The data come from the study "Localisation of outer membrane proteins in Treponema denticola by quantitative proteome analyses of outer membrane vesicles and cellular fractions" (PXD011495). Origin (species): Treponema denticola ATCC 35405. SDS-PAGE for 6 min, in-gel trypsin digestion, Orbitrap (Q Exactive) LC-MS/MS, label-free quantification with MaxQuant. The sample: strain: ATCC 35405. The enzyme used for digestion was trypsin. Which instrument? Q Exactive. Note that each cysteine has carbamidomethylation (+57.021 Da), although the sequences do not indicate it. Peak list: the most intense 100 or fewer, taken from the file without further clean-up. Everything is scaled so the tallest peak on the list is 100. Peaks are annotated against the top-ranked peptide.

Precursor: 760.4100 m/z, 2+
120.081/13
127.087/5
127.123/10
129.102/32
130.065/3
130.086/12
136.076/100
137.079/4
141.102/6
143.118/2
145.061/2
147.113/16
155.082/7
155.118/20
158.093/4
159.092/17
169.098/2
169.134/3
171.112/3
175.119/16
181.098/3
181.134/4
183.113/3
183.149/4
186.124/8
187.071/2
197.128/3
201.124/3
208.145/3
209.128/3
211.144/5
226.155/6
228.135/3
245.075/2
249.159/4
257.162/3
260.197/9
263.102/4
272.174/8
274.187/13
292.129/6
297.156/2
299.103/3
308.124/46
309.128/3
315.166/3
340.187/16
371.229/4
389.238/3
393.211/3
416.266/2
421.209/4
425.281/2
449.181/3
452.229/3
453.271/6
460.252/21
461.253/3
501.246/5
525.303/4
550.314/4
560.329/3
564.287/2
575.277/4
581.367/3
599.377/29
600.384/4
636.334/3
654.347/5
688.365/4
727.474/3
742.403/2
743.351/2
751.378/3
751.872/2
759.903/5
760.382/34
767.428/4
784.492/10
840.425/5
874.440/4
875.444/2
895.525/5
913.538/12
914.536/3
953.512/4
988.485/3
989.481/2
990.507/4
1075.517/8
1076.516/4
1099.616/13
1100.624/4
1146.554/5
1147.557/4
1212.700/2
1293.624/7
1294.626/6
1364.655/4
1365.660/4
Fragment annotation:
y1-H2O: 129.102
y1-NH3: 130.086
Y immonium: 136.076
Y immonium iso1: 137.079
b2: 145.061
y1: 147.113
W immonium: 159.092
PL-CO internal: 183.149
GK internal: 186.124
EG internal: 187.071
PL internal: 211.144
KP internal: 226.155
y2: 260.197
EGK-H2O internal: 297.156
b3: 308.124
b3 iso1: 309.128
EGK internal: 315.166
PLE internal: 340.187
y3-H2O: 371.229
y3: 389.238
a4: 393.211
b4: 421.209
PLEI internal: 453.271
b9-NH3(2+): 501.246
y9(2+): 550.314
y5-H2O: 581.367
y5: 599.377
y5 iso1: 600.384
y6: 727.474
y7: 784.492
y8-H2O: 895.525
y8: 913.538
y8 iso1: 914.536
y9: 1099.616
y9 iso1: 1100.624
y10: 1212.700
Match: SGYLWEGKPLEIK [0.99]
Chemical formula: C72H110N16O20; Mass error: -1.8 ppm; Share of listed intensity explained: 54%; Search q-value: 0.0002; Source protein: Peptide ABC transporter, peptide-binding protein OppA (oppA, Q73NT1); Organism: Treponema denticola; Precursor neutral mass: 1518.805 Da; Order not shown by the fragments: S1-G2, P9-L10